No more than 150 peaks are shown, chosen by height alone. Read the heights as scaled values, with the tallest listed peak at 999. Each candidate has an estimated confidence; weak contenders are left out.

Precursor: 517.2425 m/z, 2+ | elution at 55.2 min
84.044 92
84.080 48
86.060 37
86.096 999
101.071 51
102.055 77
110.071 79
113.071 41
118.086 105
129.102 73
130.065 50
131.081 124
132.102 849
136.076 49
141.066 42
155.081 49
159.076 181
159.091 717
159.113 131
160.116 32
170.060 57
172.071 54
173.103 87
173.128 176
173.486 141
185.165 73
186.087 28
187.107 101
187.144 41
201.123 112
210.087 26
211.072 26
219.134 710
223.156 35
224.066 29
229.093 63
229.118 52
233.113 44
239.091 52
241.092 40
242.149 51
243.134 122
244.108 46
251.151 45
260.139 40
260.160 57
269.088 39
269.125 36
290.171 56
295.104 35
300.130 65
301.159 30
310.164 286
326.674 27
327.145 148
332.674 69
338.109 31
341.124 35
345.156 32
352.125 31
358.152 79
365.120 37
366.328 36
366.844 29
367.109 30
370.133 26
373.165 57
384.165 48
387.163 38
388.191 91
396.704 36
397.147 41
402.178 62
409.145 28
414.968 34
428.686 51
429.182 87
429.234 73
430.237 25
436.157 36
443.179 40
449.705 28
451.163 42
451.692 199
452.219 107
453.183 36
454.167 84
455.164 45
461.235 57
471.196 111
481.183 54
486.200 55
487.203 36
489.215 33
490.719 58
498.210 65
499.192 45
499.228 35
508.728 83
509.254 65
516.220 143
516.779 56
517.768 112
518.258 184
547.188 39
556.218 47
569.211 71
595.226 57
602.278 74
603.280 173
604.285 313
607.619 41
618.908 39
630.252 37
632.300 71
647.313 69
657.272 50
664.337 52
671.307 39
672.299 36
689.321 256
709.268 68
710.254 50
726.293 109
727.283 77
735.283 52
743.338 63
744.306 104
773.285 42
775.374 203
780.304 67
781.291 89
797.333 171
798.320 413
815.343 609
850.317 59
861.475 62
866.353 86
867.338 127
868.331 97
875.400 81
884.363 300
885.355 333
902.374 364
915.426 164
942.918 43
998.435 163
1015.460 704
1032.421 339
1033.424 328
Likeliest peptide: GTWGNGGNASL
Confidence: fairly confident, 90%
Precursor mass error: +7.7 ppm; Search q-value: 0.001; Organism: Homo sapiens
Fragment ions: 132.102 (y1), 219.134 (y2), 290.171 (y3), 461.235 (y5), 632.300 (y7), 689.321 (y8), 875.400 (y9), 159.076 (b2), 345.156 (b3), 402.178 (b4), 744.306 (b8), 815.343 (b9), 902.374 (b10), 201.123 (y2-H2O), 671.307 (y8-H2O), 672.299 (y8-NH3), 141.066 (b2-H2O), 327.145 (b3-H2O), 384.165 (b4-H2O), 498.210 (b5-H2O), 499.192 (b5-NH3), 556.218 (b6-NH3), 726.293 (b8-H2O), 727.283 (b8-NH3), 797.333 (b9-H2O), 798.320 (b9-NH3), 884.363 (b10-H2O), 885.355 (b10-NH3), 131.081 (a2), 508.728 (precursor-NH3++), 172.071 (int(GN)), 186.087 (int(NA)), 229.093 (int(GNG)), 244.108 (int(WG)), 300.130 (int(GGNA)), 358.152 (int(WGN)), 86.096 (immonium L/I), 159.091 (immonium W)

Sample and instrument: The biological material was derived from Homo sapiens. Recorded for this sample: run type: fraction series; strain: SK-N-MC expressing HLA-A*02:01; material: cells; health: Ewing sarcoma; treatment: untreated; extract: HLA class I peptides (bb7.2 immunoprecipitation); fraction: 5. Undigested sample; no protease applied. Mass spectrometer: Orbitrap Fusion.